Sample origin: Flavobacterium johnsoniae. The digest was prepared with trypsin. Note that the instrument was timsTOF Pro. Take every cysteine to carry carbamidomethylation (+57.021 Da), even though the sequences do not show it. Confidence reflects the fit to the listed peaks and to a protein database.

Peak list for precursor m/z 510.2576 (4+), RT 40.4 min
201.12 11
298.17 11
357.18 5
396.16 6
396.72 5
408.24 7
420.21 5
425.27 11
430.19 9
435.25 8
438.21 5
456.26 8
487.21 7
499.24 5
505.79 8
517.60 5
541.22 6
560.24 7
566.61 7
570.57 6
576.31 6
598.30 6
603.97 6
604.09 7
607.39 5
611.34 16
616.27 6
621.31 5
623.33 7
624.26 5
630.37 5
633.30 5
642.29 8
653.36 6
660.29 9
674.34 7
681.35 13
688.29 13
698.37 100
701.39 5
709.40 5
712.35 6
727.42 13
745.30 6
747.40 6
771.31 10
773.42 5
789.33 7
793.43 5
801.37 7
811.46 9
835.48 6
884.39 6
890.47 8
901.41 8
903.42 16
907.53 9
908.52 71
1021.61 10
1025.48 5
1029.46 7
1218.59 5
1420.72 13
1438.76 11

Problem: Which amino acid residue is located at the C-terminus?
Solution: That is arginine (R).

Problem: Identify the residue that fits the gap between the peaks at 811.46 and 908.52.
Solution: They sit 97.06 apart, and that matches proline (P) (residue mass 97.05).

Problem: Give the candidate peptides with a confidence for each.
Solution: DLIEEKGDETPISWLHR
Posterior probability: 90%
Other possibilities: n/a

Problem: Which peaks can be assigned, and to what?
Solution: 201.12: a2; 408.24: y3-17; 425.27: y3; 430.19: int(EKGD); 603.97: y15^3; 611.34: y4; 681.35: y5-17; 698.37: y5; 793.43: y6-18; 811.46: y6; 908.52: y7; 1029.46: b9; 1420.72: y12-18; 1438.76: y12

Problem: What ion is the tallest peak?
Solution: Peak m/z 698.37 -> y5: the last 5 residues (SWLHR), charge 1+.

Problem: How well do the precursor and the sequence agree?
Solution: A theoretical m/z of 510.2615 puts the error at -7.6 ppm.

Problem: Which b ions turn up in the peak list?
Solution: b9.

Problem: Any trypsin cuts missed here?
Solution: 1, C-terminal to K6.